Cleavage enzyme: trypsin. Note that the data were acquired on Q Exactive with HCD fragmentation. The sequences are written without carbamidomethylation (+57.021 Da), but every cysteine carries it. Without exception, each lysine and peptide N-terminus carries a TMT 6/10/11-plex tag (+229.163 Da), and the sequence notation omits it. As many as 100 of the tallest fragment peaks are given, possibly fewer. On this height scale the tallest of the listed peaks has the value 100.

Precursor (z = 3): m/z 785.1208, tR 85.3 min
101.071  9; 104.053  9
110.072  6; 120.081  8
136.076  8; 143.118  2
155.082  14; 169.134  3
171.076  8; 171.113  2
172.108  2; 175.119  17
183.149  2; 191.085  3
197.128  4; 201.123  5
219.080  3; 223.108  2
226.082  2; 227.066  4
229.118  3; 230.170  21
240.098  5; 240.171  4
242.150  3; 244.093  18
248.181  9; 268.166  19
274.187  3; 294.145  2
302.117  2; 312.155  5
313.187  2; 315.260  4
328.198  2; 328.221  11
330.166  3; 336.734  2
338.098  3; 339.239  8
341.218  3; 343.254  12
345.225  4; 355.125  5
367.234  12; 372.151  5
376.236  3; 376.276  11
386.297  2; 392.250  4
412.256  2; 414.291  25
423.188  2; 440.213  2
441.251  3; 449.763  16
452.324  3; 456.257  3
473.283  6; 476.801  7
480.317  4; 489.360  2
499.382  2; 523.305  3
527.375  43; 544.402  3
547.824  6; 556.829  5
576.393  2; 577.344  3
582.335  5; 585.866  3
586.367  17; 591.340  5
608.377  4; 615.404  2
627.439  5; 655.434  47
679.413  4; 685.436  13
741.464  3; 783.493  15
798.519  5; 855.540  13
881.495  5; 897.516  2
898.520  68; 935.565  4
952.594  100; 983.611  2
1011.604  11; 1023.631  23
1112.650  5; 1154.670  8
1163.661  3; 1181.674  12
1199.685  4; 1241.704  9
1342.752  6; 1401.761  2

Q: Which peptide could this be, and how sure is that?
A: LALQQDLTSMAPGLVIQAVR
Confidence: near certain
Not ruled out: none close

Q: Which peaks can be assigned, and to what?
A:
| m/z | ion |
|---|---|
| 101.071 | imm(Q) |
| 104.053 | imm(M) |
| 143.118 | int(GL-CO) |
| 155.082 | int(PG) |
| 171.113 | int(GL) |
| 175.119 | y(1) |
| 191.085 | int(SM-CO) |
| 201.123 | int(DL-CO) |
| 219.080 | int(SM) |
| 229.118 | int(DL) |
| 230.170 | tag ion |
| 242.150 | int(LQ) |
| 244.093 | int(QD) |
| 268.166 | int(PGL) |
| 274.187 | y(2) |
| 312.155 | int(DLT-H2O) |
| 313.187 | int(ALQ) |
| 315.260 | a(1) |
| 328.198 | y(3)-NH3 |
| 330.166 | int(DLT) |
| 341.218 | int(VIQ) |
| 343.254 | b(1) |
| 345.225 | y(3) |
| 367.234 | int(PGLV) |
| 372.151 | int(QQD) |
| 386.297 | a(2) |
| 412.256 | int(VIQA) |
| 414.291 | b(2) |
| 456.257 | y(4)-NH3 |
| 473.283 | y(4) |
| 476.801 | y(9)^2 |
| 480.317 | int(PGLVI) |
| 499.382 | a(3) |
| 527.375 | b(3) |
| 586.367 | y(5) |
| 608.377 | int(PGLVIQ) |
| 627.439 | a(4) |
| 655.434 | b(4) |
| 685.436 | y(6) |
| 783.493 | b(5) |
| 798.519 | y(7) |
| 855.540 | y(8) |
| 881.495 | b(6)-NH3 |
| 898.520 | b(6) |
| 935.565 | y(9)-NH3 |
| 952.594 | y(9) |
| 983.611 | a(7) |
| 1011.604 | b(7) |
| 1023.631 | y(10) |
| 1112.650 | b(8) |
| 1154.670 | y(11) |
| 1181.674 | b(9)-H2O |
| 1199.685 | b(9) |
| 1241.704 | y(12) |
| 1342.752 | y(13) |
| 1401.761 | b(11) |

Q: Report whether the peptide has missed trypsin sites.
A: No site was missed.

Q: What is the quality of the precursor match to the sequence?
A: m/z (calc) = 785.1207; error = +0.2 ppm.